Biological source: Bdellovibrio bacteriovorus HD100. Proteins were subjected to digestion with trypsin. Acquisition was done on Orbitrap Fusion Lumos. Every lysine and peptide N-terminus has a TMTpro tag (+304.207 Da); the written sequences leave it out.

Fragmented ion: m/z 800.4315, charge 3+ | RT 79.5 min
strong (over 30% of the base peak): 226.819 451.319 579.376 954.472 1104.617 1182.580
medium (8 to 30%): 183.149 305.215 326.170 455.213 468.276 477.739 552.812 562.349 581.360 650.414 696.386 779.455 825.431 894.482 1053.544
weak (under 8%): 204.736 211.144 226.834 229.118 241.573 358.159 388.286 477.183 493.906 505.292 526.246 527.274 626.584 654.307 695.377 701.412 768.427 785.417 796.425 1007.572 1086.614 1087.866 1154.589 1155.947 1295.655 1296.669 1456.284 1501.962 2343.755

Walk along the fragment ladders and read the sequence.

The precursor appears at m/z 800.4315 with charge 3+; its neutral mass is 2398.273 Da.

y ladder, starting at 19.018 for water plus a proton, read from the C-terminus:
y1 451.319: +432.301 = K(+304.21)
y2 579.376: +128.057 = Q
y3 650.414: +71.038 = A
y4 779.455: +129.041 = E
y5 894.482: +115.027 = D
y6 1007.572: +113.090 = L/I
y7 1104.617: +97.045 = P
From the last y ion up to MH+: 1294.66 = residues not identified by this step

Reading the b ions from the N-terminus, with a proton (1.007) as the start:
b1 468.276: +467.269 = Y with the terminal +304.21
b2 581.360: +113.084 = L/I
b3 696.386: +115.026 = D
b4 825.431: +129.045 = E
b5 954.472: +129.041 = E
b6 1053.544: +99.072 = V
b7 1182.580: +129.036 = E
b8 1295.655: +113.075 = L/I

The matched peptide is YIDEEVEIPLDEAQK, calculated mass 2398.276 Da. These steps cannot tell L from I.

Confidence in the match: 0.99
Identified fragments: 451.319 y1, 579.376 y2, 650.414 y3, 779.455 y4, 894.482 y5, 1007.572 y6, 1104.617 y7, 552.812 y7++, 468.276 b1, 581.360 b2, 696.386 b3, 825.431 b4, 954.472 b5, 1053.544 b6, 1182.580 b7, 1295.655 b8, 562.349 y2-NH3, 1086.614 y7-H2O, 1154.589 a7, 183.149 int IP-CO, 211.144 int IP, 229.118 int ID, 326.170 int PLD, 358.159 int IDE, 455.213 int PLDE, 526.246 int PLDEA, 654.307 int PLDEAQ, 305.215 intact tag, 1296.669 b8 iso1